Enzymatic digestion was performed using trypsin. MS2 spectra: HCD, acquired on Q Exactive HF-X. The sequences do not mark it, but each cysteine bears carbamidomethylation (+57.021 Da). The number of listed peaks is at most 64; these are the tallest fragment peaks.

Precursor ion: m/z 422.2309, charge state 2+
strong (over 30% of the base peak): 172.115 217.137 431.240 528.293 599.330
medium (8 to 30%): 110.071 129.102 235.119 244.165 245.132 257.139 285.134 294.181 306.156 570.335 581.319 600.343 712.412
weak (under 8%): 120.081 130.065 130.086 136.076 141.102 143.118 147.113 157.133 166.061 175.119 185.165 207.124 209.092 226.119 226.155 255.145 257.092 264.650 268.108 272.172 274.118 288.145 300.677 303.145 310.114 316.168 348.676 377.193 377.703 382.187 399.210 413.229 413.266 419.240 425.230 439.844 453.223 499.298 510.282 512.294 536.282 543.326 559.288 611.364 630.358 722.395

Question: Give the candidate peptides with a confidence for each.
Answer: MIAPHFK - 0.99

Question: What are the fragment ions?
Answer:
217.137,a2
599.330,y5
431.240,y3
528.293,y4
285.134,internal-HF
235.119,internal-PH
245.132,b2
129.102,y1-H2O
712.412,y6
110.071,imm(H)
294.181,y2
306.156,internal-APH
257.139,internal-HF-CO
147.113,y1
453.223,internal-APHF
120.081,imm(F)
382.187,internal-PHF
413.229,y3-H2O
130.086,y1-NH3
419.240,internal-IAPH
510.282,y4-H2O
264.650,y4 2+
316.168,b3
207.124,internal-PH-CO

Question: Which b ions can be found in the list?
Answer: b2 and b3.